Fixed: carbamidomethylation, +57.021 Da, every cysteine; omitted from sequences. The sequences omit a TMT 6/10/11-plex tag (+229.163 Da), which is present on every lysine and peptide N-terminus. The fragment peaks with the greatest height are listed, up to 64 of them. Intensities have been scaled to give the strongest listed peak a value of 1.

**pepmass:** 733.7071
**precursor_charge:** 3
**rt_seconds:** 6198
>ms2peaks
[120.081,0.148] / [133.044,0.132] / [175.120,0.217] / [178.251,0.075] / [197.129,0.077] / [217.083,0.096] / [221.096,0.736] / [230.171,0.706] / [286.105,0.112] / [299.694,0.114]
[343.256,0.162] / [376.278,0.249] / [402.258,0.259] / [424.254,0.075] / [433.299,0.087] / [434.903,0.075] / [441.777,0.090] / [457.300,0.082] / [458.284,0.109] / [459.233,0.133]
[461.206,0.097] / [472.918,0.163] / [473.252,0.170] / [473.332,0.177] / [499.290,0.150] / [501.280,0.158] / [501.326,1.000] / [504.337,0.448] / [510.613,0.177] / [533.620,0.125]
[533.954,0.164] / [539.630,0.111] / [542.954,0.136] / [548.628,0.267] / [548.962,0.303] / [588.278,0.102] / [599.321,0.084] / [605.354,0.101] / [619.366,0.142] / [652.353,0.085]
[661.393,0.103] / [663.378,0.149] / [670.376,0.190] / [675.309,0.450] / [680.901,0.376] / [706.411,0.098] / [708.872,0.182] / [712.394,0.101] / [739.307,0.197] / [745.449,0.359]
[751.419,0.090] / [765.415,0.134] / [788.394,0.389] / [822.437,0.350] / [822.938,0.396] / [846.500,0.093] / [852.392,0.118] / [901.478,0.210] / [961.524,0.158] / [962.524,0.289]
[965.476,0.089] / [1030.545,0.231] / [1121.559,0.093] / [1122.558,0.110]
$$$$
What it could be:
1. ATVPFTDCLLISESM(ox)NR - almost certain, 99%
Molecular formula: C91[13C]4H156N23[15N]O31S2; Calculated monoisotopic mass: 2198.0914 Da; Mass error: +3.7 ppm; Share of listed intensity explained: 41%; Backbone bonds with an ion: 10 of 16; Species: Desulfitobacterium hafniense; Residues whose order the peaks leave open: A1-T2, P4-F5, S12-N16
Fragment annotation:
mz,ion
120.081,imm. F
133.044,imm. C(cam)
175.120,y1
230.171,intact tag
402.258,b2
459.233,y4-CH4SO
461.206,internal-PFTD
473.332,a3
501.326,b3
588.278,y5-CH4SO
675.309,y6-CH4SO
739.307,y6
745.449,b5
788.394,y7-CH4SO
846.500,b6
852.392,y7
901.478,y8-CH4SO
961.524,b7
965.476,y8
1121.559,b8
1122.558,b8 isotope

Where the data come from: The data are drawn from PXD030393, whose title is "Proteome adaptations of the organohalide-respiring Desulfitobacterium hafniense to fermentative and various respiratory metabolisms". Sampled organism(s): Desulfitobacterium hafniense DCB-2. Sample details: strain: DCB-2; material: cells; extract: OFF-Gel peptide fraction; fraction: 02. Digested with trypsin. Instrument: Orbitrap Fusion Lumos; fragmentation: HCD.